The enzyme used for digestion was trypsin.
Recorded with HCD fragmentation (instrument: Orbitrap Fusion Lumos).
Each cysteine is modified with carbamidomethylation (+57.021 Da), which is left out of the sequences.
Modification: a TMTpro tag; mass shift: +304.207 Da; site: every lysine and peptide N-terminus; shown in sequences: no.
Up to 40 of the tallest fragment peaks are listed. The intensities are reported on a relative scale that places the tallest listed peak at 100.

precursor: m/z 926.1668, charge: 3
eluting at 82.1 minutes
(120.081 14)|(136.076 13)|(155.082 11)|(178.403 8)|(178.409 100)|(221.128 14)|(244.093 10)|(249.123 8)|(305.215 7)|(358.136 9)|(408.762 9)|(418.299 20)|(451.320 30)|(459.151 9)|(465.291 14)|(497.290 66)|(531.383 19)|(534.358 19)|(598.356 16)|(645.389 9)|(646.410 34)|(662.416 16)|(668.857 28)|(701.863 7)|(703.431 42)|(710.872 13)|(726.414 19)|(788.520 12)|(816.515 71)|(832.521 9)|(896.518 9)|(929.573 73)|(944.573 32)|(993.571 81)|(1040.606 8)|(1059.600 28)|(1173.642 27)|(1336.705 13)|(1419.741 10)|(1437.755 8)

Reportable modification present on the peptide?
Yes, it is modified: oxidation on M18.

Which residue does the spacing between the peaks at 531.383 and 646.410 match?
Observed difference: 115.027. Matching residue: aspartate (D). Residue mass: 115.027.

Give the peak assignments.
120.081 imm F
136.076 imm Y
155.082 int. PG
221.128 int. TF-28
244.093 int. QD
249.123 int. TF
305.215 tag ion
358.136 int. QDN
418.299 b1
451.320 y1
465.291 y6-64(2+)
497.290 y6(2+)
531.383 b2
534.358 y2-64
598.356 y2
646.410 b3
662.416 y3-64
703.431 b4
726.414 y3
788.520 a5
816.515 b5
832.521 y5-64
896.518 y5
929.573 y6-64
944.573 b6
993.571 y6
1059.600 b7
1173.642 b8
1336.705 b9
1419.741 b10-18
1437.755 b10

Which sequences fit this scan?
LLDGIQDNYTFAQPGIQM(ox)K
Conf.: 0.99

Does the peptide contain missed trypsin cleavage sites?
None present.

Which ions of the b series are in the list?
b1, b2, b3, b4, b5, b6, b7, b8, b9 and b10.